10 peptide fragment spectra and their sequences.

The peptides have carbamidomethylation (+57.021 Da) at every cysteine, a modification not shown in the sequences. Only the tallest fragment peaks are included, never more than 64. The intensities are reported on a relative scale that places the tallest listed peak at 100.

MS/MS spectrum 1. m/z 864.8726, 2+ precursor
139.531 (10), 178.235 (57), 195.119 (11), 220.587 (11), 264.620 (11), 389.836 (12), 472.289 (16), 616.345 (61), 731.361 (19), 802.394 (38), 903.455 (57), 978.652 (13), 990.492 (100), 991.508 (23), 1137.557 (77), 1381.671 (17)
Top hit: MSEDEFSTADGSPVTR
Conf.: 0.90
Assigned peaks: {"472.29": "y4+", "616.35": "y6+", "731.36": "y7+", "802.39": "y8+", "903.46": "y9+", "990.49": "y10+", "1137.56": "y11+"}

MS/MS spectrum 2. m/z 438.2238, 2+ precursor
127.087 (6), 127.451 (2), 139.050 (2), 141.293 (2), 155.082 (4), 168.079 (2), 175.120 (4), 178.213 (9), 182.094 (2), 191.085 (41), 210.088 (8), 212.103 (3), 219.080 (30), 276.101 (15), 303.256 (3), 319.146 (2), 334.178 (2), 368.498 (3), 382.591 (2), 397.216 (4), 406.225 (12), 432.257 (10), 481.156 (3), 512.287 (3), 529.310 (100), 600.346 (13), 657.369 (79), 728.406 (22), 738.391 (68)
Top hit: M[Oxidation]AGAPSVAR
Conf.: 0.99
Assigned peaks: {"155.08": "b2-CH4SO+", "175.12": "y1+", "191.09": "a2+", "212.10": "b3-CH4SO+", "219.08": "b2+", "276.10": "b3+", "406.23": "precursor-CH4SO++", "432.26": "y4+", "512.29": "y5-NH3+", "529.31": "y5+", "600.35": "y6+", "657.37": "y7+", "728.41": "y8+"}

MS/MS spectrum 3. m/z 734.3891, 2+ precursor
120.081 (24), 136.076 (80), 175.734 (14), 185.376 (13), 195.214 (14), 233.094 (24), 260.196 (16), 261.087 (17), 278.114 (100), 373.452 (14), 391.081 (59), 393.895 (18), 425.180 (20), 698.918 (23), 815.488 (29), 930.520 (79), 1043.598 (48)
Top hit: YNFIDIAEELIK
Conf.: 0.90
Assigned peaks: {"120.08": "immonium F", "136.08": "immonium Y", "260.20": "y2+", "261.09": "b2-NH3+", "278.11": "b2+", "425.18": "b3+", "815.49": "y7+", "930.52": "y8+", "1043.60": "y9+"}

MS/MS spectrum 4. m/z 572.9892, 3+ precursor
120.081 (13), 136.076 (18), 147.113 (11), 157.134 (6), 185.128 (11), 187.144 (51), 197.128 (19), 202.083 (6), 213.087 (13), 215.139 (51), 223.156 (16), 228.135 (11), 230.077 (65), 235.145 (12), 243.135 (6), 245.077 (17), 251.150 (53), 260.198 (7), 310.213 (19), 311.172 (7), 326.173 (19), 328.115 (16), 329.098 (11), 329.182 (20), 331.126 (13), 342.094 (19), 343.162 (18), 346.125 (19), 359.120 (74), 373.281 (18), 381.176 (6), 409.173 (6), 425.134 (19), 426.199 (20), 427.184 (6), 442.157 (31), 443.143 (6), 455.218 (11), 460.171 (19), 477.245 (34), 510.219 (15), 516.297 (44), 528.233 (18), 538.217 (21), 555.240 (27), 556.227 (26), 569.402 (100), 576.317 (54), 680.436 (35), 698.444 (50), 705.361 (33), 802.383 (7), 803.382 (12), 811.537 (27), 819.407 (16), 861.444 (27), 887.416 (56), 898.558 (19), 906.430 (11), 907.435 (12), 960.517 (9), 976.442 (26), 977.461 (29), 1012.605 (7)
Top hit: HLPEVENSLEPVLLK
Conf.: 0.99
Assigned peaks: {"147.11": "y1+", "187.14": "y3++", "223.16": "a2+", "251.15": "b2+", "260.20": "y2+", "310.21": "int PVL", "326.17": "int PEV", "331.13": "int ENS", "343.16": "int VEN", "373.28": "y3+", "477.25": "b4+", "569.40": "y5+", "576.32": "b5+", "680.44": "y6-H2O+", "698.44": "y6+", "705.36": "b6+", "802.38": "b7-NH3+", "811.54": "y7+", "819.41": "b7+", "898.56": "y8+", "906.43": "b8+", "907.44": "b8+ M+1", "1012.61": "y9+"}

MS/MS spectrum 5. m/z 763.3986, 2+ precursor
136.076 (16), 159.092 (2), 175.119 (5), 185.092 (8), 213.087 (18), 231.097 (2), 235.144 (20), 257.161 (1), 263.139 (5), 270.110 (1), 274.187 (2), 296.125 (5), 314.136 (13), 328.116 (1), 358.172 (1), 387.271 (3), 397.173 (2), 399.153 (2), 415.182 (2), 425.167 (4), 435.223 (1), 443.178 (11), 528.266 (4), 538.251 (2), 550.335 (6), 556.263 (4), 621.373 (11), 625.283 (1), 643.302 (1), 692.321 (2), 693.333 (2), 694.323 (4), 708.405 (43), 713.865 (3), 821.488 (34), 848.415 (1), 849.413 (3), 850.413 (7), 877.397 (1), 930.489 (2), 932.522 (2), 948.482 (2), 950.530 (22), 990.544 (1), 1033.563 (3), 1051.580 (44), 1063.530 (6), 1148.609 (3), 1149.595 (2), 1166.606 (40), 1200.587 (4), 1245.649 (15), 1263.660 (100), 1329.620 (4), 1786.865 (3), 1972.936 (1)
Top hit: VYPDTELSAYIVR
Conf.: 0.99
Assigned peaks: {"136.08": "immonium Y", "175.12": "y1+", "185.09": "int PD-CO", "213.09": "int PD", "231.10": "int TE", "235.14": "a2+", "257.16": "y2-NH3+", "263.14": "b2+", "274.19": "y2+", "296.13": "int PDT-H2O", "314.14": "int PDT", "387.27": "y3+", "435.22": "int LSAY", "443.18": "int PDTE", "550.34": "y4+", "556.26": "int PDTEL", "621.37": "y5+", "708.41": "y6+", "713.87": "y12++", "821.49": "y7+", "932.52": "y8-H2O+", "950.53": "y8+", "1033.56": "y9-H2O+", "1051.58": "y9+", "1166.61": "y10+", "1245.65": "y11-H2O+", "1263.66": "y11+"}

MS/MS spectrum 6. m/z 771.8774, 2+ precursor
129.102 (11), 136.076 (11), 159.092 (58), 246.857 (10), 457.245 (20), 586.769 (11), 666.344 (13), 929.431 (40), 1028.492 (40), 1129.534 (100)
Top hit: GAVWTVDEVEFYK
Conf.: 0.90
Assigned peaks: {"129.10": "y1-H2O+", "136.08": "immonium Y", "159.09": "immonium W", "457.25": "y3+", "929.43": "y7+", "1028.49": "y8+", "1129.53": "y9+"}

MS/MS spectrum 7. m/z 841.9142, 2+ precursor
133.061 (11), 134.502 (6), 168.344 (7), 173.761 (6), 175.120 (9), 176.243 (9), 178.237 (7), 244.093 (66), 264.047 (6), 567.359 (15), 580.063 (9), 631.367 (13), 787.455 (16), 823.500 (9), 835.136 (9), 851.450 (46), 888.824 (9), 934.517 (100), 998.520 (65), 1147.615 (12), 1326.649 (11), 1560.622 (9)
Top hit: DQIDNVFGYPM[Oxidation]LVR
Conf.: 0.90
Assigned peaks: {"175.12": "y1+", "244.09": "b2+", "631.37": "y5+", "787.46": "y7-CH4SO+", "851.45": "y7+", "934.52": "y8-CH4SO+", "998.52": "y8+", "1326.65": "y11+"}

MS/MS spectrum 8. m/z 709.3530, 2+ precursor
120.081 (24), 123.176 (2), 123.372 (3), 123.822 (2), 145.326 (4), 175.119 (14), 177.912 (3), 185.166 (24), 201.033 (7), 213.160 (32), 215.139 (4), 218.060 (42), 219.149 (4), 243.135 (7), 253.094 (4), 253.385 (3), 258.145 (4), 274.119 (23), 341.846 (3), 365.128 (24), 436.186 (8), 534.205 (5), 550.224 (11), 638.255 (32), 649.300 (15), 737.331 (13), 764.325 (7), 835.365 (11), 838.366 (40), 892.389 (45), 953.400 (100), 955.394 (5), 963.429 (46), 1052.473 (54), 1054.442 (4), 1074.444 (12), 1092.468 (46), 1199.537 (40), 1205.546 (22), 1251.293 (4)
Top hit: VLIEAGADVNCEK
Conf.: 0.99
Assigned peaks: {"185.17": "a2+", "213.16": "b2+", "258.15": "y2-H2O+", "436.19": "y3+", "550.22": "y4+", "649.30": "y5+", "764.33": "y6+", "835.37": "y7+", "892.39": "y8+", "963.43": "y9+", "1074.44": "y10-H2O+", "1092.47": "y10+", "1205.55": "y11+"}

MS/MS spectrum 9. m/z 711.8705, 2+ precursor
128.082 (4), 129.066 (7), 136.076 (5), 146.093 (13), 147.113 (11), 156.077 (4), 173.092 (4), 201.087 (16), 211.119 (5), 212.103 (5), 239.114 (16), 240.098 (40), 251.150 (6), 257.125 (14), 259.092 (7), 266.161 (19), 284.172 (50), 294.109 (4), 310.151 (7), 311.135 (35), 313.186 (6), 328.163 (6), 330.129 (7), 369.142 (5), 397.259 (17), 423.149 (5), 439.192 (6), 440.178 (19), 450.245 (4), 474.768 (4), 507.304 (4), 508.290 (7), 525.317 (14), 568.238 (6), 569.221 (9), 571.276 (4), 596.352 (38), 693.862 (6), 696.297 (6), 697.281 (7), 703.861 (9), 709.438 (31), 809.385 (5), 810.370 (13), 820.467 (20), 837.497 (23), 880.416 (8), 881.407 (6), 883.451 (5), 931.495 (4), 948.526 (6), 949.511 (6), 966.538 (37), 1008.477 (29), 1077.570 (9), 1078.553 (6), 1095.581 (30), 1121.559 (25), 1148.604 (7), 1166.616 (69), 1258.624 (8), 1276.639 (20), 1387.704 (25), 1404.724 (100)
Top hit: QQAEEQLAQIHK
Conf.: 0.99
Assigned peaks: {"147.11": "y1+", "173.09": "int AE-CO", "201.09": "int AE", "239.11": "b2-H2O+", "240.10": "b2-NH3+", "251.15": "int IH", "257.13": "b2+", "259.09": "int EE", "266.16": "y2-H2O+", "284.17": "y2+", "310.15": "b3-H2O+", "311.14": "b3-NH3+", "313.19": "int QLA", "328.16": "b3+", "330.13": "int AEE", "397.26": "y3+", "439.19": "b4-H2O+", "440.18": "b4-NH3+", "450.25": "int AQIH", "474.77": "y8-H2O++", "507.30": "y4-H2O+", "508.29": "y4-NH3+", "525.32": "y4+", "568.24": "b5-H2O+", "569.22": "b5-NH3+", "596.35": "y5+", "696.30": "b6-H2O+", "697.28": "b6-NH3+", "709.44": "y6+", "809.39": "b7-H2O+", "810.37": "b7-NH3+", "820.47": "y7-NH3+", "837.50": "y7+", "880.42": "b8-H2O+", "881.41": "b8-NH3+", "948.53": "y8-H2O+", "949.51": "y8-NH3+", "966.54": "y8+", "1008.48": "b9-H2O+", "1077.57": "y9-H2O+", "1078.55": "y9-NH3+", "1095.58": "y9+", "1121.56": "b10-H2O+", "1148.60": "y10-H2O+", "1166.62": "y10+", "1258.62": "b11-H2O+", "1276.64": "b11+"}

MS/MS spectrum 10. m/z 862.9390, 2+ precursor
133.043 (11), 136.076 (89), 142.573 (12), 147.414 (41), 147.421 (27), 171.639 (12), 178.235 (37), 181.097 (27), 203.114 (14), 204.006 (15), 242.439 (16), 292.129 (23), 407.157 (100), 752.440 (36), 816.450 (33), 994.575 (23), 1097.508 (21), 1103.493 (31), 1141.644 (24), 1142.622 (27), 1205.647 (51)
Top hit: YQDIFLEPM[Oxidation]LNGLR
Conf.: 0.90
Assigned peaks: {"136.08": "immonium Y", "292.13": "b2+", "407.16": "b3+", "752.44": "y7-CH4SO+", "816.45": "y7+", "1141.64": "y10-CH4SO+", "1205.65": "y10+"}

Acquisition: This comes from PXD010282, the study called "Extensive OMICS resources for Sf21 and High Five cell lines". Species in the dataset: Spodoptera frugiperda and Trichoplusia ni. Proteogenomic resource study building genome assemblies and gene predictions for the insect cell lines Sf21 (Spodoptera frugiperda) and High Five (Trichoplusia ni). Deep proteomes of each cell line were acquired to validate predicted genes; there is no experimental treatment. Proteins were digested with trypsin. Peaks come from MaxQuant's processed lists, in which most multiply charged fragments are given as 1+.